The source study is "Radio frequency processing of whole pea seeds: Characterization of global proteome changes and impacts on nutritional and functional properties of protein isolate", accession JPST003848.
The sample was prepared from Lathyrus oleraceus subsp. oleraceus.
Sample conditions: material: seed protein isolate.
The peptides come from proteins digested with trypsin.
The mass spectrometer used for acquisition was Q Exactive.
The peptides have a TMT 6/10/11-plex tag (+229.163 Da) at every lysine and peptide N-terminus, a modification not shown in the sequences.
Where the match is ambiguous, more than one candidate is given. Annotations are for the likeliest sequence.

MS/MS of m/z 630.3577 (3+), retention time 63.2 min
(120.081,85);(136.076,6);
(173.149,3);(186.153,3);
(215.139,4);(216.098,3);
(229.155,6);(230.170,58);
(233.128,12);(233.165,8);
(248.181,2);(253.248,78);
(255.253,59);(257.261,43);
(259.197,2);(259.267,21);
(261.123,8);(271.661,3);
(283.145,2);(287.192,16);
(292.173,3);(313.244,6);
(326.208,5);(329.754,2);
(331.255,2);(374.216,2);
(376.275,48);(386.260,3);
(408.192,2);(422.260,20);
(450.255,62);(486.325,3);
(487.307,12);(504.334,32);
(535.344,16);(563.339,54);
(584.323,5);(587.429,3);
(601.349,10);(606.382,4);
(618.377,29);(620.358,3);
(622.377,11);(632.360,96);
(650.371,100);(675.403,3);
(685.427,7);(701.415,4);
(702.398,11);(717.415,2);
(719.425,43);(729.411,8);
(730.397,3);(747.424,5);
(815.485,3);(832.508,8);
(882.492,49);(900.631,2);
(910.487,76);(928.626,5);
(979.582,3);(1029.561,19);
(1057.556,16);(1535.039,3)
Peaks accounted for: [(376.28, "y_1 +K"), (504.33, "y_2 +Q"), (618.38, "y_3 +N"), (719.43, "y_4 +T"), (832.51, "y_5 +I"), (979.58, "y_6 +F"), (287.19, "b_1 +G"), (450.26, "b_2 +Y"), (563.34, "b_3 +I"), (650.37, "b_4 +S"), (747.42, "b_5 +P"), (910.49, "b_6 +Y"), (1057.56, "b_7 +F"), (486.33, "y_2-H2O"), (487.31, "y_2-NH3"), (601.35, "y_3-NH3"), (701.42, "y_4-H2O"), (702.40, "y_4-NH3"), (815.49, "y_5-NH3"), (632.36, "b_4-H2O"), (729.41, "b_5-H2O"), (259.20, "a_1"), (422.26, "a_2"), (535.34, "a_3"), (622.38, "a_4"), (882.49, "a_6"), (1029.56, "a_7"), (215.14, "internal-IT"), (216.10, "internal-TN"), (233.13, "internal-PY-CO"), (261.12, "internal-PY"), (408.19, "internal-PYF"), (120.08, "imm F"), (136.08, "imm Y"), (230.17, "intact tag")]
Proposed peptides: {"GYISPYFITNQK": "99%"}
Modifications: only the fixed ones | Theoretical neutral mass: 1888.0500 Da | Error: +0.7 ppm | Bonds covered: 11 of 11 | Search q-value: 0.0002 | Residues whose order the peaks leave open: none